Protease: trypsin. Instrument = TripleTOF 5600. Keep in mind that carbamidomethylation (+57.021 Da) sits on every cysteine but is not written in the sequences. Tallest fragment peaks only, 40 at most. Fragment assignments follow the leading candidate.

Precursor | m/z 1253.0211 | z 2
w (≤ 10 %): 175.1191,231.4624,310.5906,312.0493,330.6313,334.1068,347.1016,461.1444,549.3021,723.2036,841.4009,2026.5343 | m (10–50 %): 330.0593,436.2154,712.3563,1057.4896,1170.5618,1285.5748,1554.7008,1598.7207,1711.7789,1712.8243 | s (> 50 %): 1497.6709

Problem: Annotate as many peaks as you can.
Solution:
175.1191  y1 +R
436.2154  y4 +SSS
549.3021  y5 +I
712.3563  y6 +Y
841.4009  y7 +E
1057.4896  y9 +SE
1170.5618  y10 +I
1285.5748  y11 +D
1497.6709  y13 +PD
1598.7207  y14 +T
1711.7789  y15 +L
461.1444  b4
723.2036  b6 +DM[+15.9949]
334.1068  int. ADM[+15.9949]
347.1016  int. CAD

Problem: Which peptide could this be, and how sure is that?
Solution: DNCADM[+15.9949]ALTPDDISEEYISSSR
Confidence: very strong
Runners-up: -

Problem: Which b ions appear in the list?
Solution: b4 and b6.

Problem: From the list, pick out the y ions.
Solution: y1, y4, y5, y6, y7, y9, y10, y11, y13, y14 and y15.